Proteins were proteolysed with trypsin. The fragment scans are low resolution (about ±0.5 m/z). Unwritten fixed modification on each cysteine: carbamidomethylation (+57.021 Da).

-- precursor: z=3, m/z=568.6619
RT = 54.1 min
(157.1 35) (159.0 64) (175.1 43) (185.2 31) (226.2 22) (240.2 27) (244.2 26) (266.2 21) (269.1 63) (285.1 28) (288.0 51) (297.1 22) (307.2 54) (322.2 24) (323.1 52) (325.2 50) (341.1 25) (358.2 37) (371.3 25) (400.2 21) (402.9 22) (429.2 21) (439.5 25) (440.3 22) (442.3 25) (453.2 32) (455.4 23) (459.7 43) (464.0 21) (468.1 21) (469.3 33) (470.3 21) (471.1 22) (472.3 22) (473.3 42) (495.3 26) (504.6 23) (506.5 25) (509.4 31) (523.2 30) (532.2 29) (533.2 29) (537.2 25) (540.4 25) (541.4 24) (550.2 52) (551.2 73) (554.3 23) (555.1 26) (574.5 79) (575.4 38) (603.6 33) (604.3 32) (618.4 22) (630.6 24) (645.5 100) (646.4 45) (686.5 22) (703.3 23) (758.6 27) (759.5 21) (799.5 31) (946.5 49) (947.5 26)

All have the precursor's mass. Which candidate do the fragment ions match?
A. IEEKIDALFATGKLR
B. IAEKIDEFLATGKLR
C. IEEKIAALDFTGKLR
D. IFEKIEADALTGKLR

B, that is, IAEKIDEFLATGKLR. b and y ions that find a matching peak: 10 for A, 15 for B, 5 for C and 8 for D.

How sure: very high
Fragment assignments: 175.1 (y1), 473.3 (y4), 574.5 (y5), 645.5 (y6), 758.6 (y7), 453.2 (y8²⁺), 185.2 (b2), 442.3 (b4), 799.5 (b7), 400.2 (b7²⁺), 946.5 (b8), 157.1 (y1-H2O or a2), 646.4 (y6 isotope), 947.5 (b8 isotope)